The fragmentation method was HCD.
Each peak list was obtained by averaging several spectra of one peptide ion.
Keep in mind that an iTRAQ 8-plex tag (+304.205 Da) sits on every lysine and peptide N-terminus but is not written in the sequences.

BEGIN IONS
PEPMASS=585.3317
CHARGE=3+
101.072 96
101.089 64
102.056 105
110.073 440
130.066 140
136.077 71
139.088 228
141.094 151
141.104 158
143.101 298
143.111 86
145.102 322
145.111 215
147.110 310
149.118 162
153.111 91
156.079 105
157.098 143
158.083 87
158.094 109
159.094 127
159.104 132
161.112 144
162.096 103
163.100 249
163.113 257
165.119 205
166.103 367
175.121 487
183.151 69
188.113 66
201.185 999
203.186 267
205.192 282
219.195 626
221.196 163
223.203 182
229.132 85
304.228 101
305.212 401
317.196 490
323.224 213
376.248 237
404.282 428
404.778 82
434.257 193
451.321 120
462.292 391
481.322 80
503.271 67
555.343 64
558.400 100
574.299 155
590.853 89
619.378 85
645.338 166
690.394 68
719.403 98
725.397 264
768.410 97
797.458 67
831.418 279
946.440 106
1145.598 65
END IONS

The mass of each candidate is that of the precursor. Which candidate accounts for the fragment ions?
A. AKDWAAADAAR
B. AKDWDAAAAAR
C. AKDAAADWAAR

A: AKDWAAADAAR. b and y ions with a match: 14 for A, 11 for B and 10 for C.

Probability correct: 99%
Peaks accounted for: {"y1-17": 158.09, "W immonium": 159.09, "y3(2+)": 159.10, "y1": 175.12, "y2-17": 229.13, "cleaved tag": 305.21, "y3": 317.20, "b1": 376.25, "b2(2+)": 404.78, "b3(2+)": 462.29, "y5": 503.27, "b4(2+)": 555.34, "y6": 574.30, "b5(2+)": 590.85, "y7": 645.34, "b8(2+)": 719.40, "y8": 831.42, "y9": 946.44}